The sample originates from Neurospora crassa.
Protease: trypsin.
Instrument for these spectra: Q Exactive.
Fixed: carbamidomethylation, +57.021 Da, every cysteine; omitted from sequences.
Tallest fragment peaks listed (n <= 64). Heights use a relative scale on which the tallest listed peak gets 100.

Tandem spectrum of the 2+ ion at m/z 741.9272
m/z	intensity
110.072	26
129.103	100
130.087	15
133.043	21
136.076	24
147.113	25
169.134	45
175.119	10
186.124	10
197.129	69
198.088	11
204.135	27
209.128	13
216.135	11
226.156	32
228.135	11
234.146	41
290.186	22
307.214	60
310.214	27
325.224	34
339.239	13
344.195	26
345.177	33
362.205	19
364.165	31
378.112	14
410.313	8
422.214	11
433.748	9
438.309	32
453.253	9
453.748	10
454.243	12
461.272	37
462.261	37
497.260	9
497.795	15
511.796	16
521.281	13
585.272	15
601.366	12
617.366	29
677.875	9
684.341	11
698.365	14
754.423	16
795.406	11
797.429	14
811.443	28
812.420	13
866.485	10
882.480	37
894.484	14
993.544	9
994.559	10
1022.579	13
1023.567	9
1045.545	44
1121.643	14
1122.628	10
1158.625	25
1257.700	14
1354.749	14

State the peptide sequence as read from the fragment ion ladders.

The precursor ion at m/z 741.9272 carries charge 2+, so its neutral mass is 1481.840 Da.

Here is the y series, read from the C-terminus and starting from water plus a proton (19.018):
y1 147.113: +128.095 = K
y2 234.146: +87.033 = S
y3 362.205: +128.059 = Q
y4 461.272: +99.067 = V
y(n) 617.366: +156.094 = maybe R, or G + V; order not shown
y(n) 754.423: +137.057 = H
y(n) 811.443: +57.020 = G
y(n) 882.480: +71.037 = A
y(n) 1045.545: +163.065 = Y
y(n) 1158.625: +113.080 = L/I
y(n) 1257.700: +99.075 = V
y(n) 1354.749: +97.049 = P
Subtract the last y ion from the whole peptide (MH+): 128.10 = K

From the N-terminus, the b series, with one proton (1.007) as its origin:
b2 226.156: +225.149 = maybe K + P; order not shown
b3 325.224: +99.068 = V
b4 438.309: +113.085 = L/I
b5 601.366: +163.057 = Y
b(n) 866.485: +265.119 = maybe H + Q; order not shown
b(n) 1022.579: +156.094 = maybe R, or G + V; order not shown
b(n) 1121.643: +99.064 = V
MH+ minus water minus the last b ion: 343.19 = a gap of unknown composition

Result: KPVLYAGH<156.094>VQSK, incomplete where a mass is shown. I and L are not distinguished.

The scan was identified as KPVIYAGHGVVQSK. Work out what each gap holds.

156.094 = GV (calculated 156.090)
The whole peptide comes to 1481.835 Da, against 1481.840 measured.

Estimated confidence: confident
Marked peaks: 110.07 is immonium H, 129.10 is y1-18, 130.09 is y1-17, 136.08 is immonium Y, 147.11 is y1, 169.13 is internal PV-28, 197.13 is internal PV, 209.13 is b2-17, 216.14 is y2-18, 226.16 is b2, 228.14 is internal VQ, 234.15 is y2, 307.21 is b3-18, 310.21 is internal PVI, 325.22 is b3, 344.20 is y3-18, 345.18 is y3-17, 362.21 is y3, 410.31 is a4, 433.75 is b8(2+), 438.31 is b4, 453.25 is b9-18(2+), 453.75 is b9-17(2+), 461.27 is y4, 462.26 is b9(2+), 511.80 is b10(2+), 601.37 is b5, 617.37 is y6, 677.88 is y13(2+), 754.42 is y7, 811.44 is y8, 866.49 is b8, 882.48 is y9, 1022.58 is b10, 1045.55 is y10, 1121.64 is b11, 1158.63 is y11, 1257.70 is y12, 1354.75 is y13